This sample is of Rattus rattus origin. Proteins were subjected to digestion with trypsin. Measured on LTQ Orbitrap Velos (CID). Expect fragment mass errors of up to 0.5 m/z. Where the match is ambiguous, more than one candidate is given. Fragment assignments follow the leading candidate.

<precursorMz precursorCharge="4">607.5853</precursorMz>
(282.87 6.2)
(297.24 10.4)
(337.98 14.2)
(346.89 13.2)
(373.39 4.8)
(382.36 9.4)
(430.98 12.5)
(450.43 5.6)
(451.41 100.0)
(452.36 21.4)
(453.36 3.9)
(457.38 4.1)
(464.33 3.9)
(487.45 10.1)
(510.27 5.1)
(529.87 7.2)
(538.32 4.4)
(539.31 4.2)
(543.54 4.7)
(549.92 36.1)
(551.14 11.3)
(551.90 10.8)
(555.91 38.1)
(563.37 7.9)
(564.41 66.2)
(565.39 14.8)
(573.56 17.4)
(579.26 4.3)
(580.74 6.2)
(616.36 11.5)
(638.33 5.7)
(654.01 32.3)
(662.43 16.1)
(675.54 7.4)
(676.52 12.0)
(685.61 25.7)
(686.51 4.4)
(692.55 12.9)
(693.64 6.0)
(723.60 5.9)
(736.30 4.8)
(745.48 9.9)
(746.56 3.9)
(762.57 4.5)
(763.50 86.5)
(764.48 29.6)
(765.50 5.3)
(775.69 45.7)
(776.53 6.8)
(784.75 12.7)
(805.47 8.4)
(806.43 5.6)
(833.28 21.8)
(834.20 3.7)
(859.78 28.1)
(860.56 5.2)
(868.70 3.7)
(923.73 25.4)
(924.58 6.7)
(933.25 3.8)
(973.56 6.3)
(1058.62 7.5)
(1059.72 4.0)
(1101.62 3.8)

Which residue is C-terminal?
That is lysine (K).

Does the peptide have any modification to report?
Yes. Mods: an iTRAQ 8-plex tag on the N-terminus and an iTRAQ 8-plex tag on K17.

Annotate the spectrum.
y1 +K[+304.2054] (451.41), y2 +L (564.41), y3 +Q (692.55), y3^2+ (346.89), y10^2+ (685.61), y15^2+ (933.25), b2 +[+304.2054]-EE (563.37), b3 +V (662.43), b7 (1058.62), b14^2+ (868.70), y3-NH3 (675.54), y10-H2O^2+ (676.52), b14-H2O^2+ (859.78), b15-H2O^2+ (923.73), y4^2+ or b4^2+ (382.36), y5^2+ or b5^2+ (430.98), b4-H2O or y4-H2O (745.48), b4 or y4 (763.50), b12-H2O^2+ or y12-H2O^2+ (775.69), y12^2+ or b12^2+ (784.75), y13^2+ or b13^2+ (833.28), y1 M+1 (452.36), y2 M+1 (565.39), y3 M+1 (693.64), b7 M+1 (1059.72)

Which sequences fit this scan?
1) [+304.2054]-EEVTPPTPAPEDPAQLK[+304.2054] (99%)

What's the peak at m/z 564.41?
The peak at m/z 564.41 comes from y2, that is, the last 2 residues (LK), charge 1+.

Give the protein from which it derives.
Protein LYRIC (Mtdh, Q9Z1W6, Rattus norvegicus), residues 90 to 106.